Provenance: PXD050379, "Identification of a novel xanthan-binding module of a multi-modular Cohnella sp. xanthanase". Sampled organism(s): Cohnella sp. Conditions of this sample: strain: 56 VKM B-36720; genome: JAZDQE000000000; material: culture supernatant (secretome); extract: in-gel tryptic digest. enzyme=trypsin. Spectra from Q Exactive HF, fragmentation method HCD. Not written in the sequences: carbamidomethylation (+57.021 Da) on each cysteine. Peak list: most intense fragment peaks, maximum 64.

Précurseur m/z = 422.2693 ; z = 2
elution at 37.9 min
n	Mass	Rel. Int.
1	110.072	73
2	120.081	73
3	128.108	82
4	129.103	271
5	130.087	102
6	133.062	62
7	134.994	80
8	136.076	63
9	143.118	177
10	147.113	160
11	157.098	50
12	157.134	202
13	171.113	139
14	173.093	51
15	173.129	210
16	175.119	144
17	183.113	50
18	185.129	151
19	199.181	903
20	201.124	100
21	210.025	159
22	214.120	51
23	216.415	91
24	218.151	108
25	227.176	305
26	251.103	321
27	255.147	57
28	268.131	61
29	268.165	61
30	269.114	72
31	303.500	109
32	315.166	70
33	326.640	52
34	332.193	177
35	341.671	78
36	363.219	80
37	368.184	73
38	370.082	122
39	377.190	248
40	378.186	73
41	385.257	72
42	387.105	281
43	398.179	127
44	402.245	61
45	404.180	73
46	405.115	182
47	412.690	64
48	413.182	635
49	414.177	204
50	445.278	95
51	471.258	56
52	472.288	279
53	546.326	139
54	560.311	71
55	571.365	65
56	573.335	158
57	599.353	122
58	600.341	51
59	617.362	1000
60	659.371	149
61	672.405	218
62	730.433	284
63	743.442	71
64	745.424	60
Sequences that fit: {"LLATINAK": 0.99}
Elemental formula: C38H70N10O11; Monoisotopic mass: 842.5226 Da; Bonds covered: 6 of 7; Source protein: SpoIID/LytB domain-containing protein (KB449_07910, A0ABT6TDH8); Precursor neutral mass: 842.524 Da
Peak labels:
* 129.10 = y1-H2O
* 130.09 = y1-NH3
* 147.11 = y1
* 199.18 = a2
* 201.12 = y2-NH3
* 218.15 = y2
* 227.18 = b2
* 315.17 = y3-NH3
* 332.19 = y3
* 445.28 = y4
* 546.33 = y5
* 599.35 = y6-H2O
* 600.34 = y6-NH3
* 617.36 = y6
Probable co-eluting peptide: VATVSLPR, 2+, precursor 421.76. Ions: b2 171.11, y1 175.12, y3 385.26, y4 472.29, y6 672.41, y7 743.44